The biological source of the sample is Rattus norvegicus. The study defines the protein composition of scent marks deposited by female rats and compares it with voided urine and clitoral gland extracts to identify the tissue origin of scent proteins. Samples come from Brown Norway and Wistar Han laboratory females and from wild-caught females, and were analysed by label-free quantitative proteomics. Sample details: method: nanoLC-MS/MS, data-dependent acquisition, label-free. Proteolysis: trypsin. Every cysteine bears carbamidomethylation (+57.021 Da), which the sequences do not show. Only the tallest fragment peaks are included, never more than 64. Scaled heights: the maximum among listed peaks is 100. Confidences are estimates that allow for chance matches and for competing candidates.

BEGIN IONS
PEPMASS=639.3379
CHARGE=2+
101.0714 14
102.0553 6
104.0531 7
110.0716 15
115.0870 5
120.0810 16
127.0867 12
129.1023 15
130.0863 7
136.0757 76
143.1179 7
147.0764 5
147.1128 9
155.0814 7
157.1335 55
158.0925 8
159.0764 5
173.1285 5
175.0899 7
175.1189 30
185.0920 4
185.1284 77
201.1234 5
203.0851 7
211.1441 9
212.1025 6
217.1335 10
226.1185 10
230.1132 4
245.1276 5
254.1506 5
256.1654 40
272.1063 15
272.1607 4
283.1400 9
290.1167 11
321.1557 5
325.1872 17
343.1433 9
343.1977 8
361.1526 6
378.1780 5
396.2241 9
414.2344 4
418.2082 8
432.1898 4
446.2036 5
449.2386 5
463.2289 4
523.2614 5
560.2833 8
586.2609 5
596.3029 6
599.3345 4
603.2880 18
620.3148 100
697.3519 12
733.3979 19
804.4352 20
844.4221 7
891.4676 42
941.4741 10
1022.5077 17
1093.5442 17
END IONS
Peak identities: 175.12 (y1 +R); 523.26 (y5); 620.31 (y6 +P); 733.40 (y7 +I); 804.44 (y8 +A); 891.47 (y9 +S); 1022.51 (y10 +M); 1093.54 (y11 +A); 185.13 (b2 +AL); 256.17 (b3 +A); 158.09 (y1-NH3); 321.16 (y2-NH3); 378.18 (y3-NH3); 603.29 (y6-NH3); 157.13 (a2); 127.09 (internal-PG-CO); 155.08 (internal-PG); 159.08 (internal-SA); 175.09 (internal-AM-CO); 203.09 (internal-AM); 211.14 (internal-IP); 226.12 (internal-PGA); 254.15 (internal-SAI-H2O); 272.11 (internal-AMS-H2O); 272.16 (internal-SAI); 283.14 (internal-PGAG); 290.12 (internal-AMS); 361.15 (internal-AMSA); 446.20 (internal-PGAGY); 104.05 (imm. M); 136.08 (imm. Y)
Sequences that fit:
* ALAMSAIPGAGYR (very high)
Modifications: none
Formula: C56H92N16O16S
Calculated mass: 1276.6598 Da
Bond coverage: 8 of 12
Neutral mass: 1276.661 Da
Residues the ladder does not order: A1-L2, G9-Y12